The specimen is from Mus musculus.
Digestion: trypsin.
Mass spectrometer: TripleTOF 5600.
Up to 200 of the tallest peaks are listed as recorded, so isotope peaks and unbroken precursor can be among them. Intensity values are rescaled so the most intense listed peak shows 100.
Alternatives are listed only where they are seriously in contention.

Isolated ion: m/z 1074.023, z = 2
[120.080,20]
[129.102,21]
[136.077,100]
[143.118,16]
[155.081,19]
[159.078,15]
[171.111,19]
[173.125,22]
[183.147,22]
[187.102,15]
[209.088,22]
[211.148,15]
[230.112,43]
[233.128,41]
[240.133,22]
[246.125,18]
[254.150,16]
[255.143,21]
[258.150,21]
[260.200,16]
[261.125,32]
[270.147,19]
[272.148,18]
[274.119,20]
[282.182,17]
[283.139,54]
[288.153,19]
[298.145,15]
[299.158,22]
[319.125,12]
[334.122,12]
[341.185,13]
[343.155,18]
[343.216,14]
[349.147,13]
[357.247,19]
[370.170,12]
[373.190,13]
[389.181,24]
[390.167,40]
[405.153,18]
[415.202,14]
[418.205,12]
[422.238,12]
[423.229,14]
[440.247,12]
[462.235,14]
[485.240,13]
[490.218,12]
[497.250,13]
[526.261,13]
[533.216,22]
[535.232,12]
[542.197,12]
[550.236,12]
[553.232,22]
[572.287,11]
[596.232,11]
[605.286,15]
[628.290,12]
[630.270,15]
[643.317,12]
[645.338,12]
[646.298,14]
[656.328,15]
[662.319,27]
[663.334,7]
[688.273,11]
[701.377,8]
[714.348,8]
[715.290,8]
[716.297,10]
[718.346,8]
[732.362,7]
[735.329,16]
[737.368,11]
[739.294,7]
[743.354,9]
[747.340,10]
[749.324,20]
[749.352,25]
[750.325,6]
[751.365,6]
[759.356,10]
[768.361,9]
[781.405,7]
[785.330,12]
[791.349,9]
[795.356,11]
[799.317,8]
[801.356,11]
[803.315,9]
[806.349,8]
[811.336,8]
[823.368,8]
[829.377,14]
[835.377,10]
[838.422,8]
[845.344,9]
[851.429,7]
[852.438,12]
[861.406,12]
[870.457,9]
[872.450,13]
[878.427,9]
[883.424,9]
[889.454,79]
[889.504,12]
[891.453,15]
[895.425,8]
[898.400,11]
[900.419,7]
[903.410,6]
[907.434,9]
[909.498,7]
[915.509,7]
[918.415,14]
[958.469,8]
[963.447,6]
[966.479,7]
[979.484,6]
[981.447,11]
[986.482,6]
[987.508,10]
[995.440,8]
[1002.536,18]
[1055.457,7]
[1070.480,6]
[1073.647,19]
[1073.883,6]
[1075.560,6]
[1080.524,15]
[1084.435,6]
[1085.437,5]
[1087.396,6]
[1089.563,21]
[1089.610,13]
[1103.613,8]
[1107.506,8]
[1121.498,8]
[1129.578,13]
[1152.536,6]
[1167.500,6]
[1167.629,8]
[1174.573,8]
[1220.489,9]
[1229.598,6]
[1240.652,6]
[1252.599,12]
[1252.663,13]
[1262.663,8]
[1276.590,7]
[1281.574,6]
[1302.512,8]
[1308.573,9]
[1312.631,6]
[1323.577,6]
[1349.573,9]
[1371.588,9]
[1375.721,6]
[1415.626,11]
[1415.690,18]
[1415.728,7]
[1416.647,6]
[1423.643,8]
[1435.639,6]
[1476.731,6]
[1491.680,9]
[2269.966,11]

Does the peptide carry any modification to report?
Yes, record carbamidomethylation on C13.

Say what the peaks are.
- Imm-Y, 136.077
- y7, 889.454
- b2, 230.112
- int. PFC[Carbamidomethyl]Q, 533.216
- y1-H2O, 129.102
- y9, 1089.563
- Imm-F, 120.080
- y3, 357.247
- y8, 1002.536
- y11, 1415.690
- int. PFC[Carbamidomethyl]QP, 630.270
- b4, 440.247
- y5, 645.338
- b4-H2O, 422.238
- int. PFC[Carbamidomethyl]QPI, 743.354
- int. PYEYYS, 803.315
- b6-H2O, 714.348
- b7, 895.425

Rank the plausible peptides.
* TQLPYEYYSLPFC[Carbamidomethyl]QPIK | confident

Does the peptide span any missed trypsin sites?
Zero.